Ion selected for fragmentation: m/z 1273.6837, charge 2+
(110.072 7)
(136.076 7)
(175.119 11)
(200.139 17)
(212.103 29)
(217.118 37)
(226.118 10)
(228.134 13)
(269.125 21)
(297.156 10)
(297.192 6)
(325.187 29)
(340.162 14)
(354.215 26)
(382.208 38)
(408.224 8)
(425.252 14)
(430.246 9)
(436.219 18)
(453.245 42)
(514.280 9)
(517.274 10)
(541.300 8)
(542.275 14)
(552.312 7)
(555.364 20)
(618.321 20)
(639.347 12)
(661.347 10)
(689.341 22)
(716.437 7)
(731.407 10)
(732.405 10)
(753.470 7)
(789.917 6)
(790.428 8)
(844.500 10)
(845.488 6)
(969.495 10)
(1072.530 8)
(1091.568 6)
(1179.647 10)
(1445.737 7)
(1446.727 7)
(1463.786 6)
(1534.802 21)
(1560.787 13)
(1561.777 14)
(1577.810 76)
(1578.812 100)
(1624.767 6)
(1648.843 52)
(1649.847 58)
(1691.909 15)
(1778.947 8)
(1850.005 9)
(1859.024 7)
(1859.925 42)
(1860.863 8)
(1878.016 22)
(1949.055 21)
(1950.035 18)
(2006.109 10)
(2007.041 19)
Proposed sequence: VVISRPTGPSGQGNLDISVAGPNIPT, probability 0.90
Mods: none
Theoretical neutral mass: 2545.3500 Da
Precursor error: +1.1 ppm
Bonds covered: 11 of 25
Neutral mass: 2545.353 Da
Peak annotations: 217.12 -> y2; 226.12 -> int AGP; 228.13 -> int VAG; 269.13 -> int GPN; 325.19 -> int PNI; 340.16 -> int AGPN; 382.21 -> int GPNI; 541.30 -> y5; 555.36 -> b5; 732.41 -> b15^2; 753.47 -> b7; 789.92 -> b16^2; 1179.65 -> b12; 1463.79 -> b15; 1534.80 -> y16-H2O; 1578.81 -> b16; 1691.91 -> b17; 1778.95 -> b18; 1878.02 -> b19; 1949.06 -> b20

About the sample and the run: The biological source of the sample is Tenebrio molitor. Sample details: material: ovary; time: 1 days post-eclosion. Proteins were cut into peptides with trypsin. Tandem mass spectra were obtained on Q Exactive HF by means of HCD fragmentation.